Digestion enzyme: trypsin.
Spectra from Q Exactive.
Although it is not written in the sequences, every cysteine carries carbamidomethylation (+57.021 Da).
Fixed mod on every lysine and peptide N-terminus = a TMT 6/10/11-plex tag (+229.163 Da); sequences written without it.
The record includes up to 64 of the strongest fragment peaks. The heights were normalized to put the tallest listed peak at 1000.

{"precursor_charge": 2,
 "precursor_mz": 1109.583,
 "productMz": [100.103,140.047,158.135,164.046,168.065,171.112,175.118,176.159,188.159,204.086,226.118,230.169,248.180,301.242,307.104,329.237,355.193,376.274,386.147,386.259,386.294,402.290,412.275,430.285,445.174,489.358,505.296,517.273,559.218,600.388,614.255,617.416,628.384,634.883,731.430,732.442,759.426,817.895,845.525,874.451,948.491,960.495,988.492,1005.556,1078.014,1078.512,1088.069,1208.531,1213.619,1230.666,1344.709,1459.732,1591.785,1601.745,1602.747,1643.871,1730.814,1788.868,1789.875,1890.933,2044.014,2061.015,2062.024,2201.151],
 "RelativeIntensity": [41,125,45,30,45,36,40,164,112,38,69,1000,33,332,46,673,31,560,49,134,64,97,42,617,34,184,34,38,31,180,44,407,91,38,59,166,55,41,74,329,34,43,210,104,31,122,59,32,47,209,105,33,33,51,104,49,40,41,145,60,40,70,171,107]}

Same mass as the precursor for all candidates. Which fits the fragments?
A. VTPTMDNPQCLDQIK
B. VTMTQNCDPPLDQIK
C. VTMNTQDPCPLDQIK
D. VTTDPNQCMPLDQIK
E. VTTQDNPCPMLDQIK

A. Matches among the b and y ions: 17 for A, 9 for B, 9 for C, 9 for D and 9 for E.

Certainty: 99%
Matched peaks: y1 376.274 | y2 489.358 | y3 617.416 | y4 732.442 | y5 845.525 | y6 1005.556 | y8 1230.666 | y9 1344.709 | y10 1459.732 | y13 1788.868 | b1 329.237 | b2 430.285 | b4 628.384 | b5 759.426 | b6 874.451 | b7 988.492 | b12 1601.745 | y3-NH3 600.388 | b2-H2O 412.275 | a1 301.242 | a2 402.290 | a5 731.430 | a7 960.495 | PQ internal 226.118 | PQC internal 386.147 | PTMD internal 445.174 | PTMDN internal 559.218 | PQCLD internal 614.255 | tag ion 230.169